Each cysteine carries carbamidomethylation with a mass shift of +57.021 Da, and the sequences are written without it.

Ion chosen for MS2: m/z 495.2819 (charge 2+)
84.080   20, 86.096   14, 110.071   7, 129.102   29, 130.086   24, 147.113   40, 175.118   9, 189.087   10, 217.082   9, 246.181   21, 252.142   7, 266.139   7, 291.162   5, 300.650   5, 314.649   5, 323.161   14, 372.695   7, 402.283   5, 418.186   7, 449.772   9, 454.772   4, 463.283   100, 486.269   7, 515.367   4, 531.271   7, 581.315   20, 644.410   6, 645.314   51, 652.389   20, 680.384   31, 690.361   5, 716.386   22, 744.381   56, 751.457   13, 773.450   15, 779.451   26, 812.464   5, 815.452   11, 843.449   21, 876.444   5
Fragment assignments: 84.08 is imm. K-NH3 | 86.10 is imm. L/I | 129.10 is y_1-H2O | 130.09 is y_1-NH3 | 147.11 is y_1 | 246.18 is y_2 | 266.14 is b_4^2 | 314.65 is b_5-NH3^2 | 323.16 is b_5^2 | 372.70 is b_6^2 | 418.19 is b_3 | 463.28 is precursor-CH4SO^2 | 531.27 is b_4 | 581.32 is b_5-CH4SO | 645.31 is b_5 | 680.38 is b_6-CH4SO | 716.39 is a_6 | 744.38 is b_6 | 779.45 is b_7-CH4SO | 815.45 is a_7 | 843.45 is b_7
Best match: RM(ox)NLNVVK
Conf.: 0.99
Alternative assignments: none in contention
PTMs: oxidation on M2; Formula: C41H76N14O12S; Monoisotopic mass: 988.5488 Da; Share of listed intensity explained: 78%; Cleavages seen: 5 of 7; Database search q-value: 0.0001; From protein: RNA recognition motif-containing protein (TGME49_236540, S8EZK4); Protein positions: 160-167; Organism: Toxoplasma gondii; Stretches of unproven order: R1-N3

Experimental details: Organism(s): Toxoplasma gondii ME49. Experimental condition: strain: ME49; extract: in-gel tryptic digest. The proteins were cleaved with trypsin. Note that the instrument was Orbitrap Eclipse.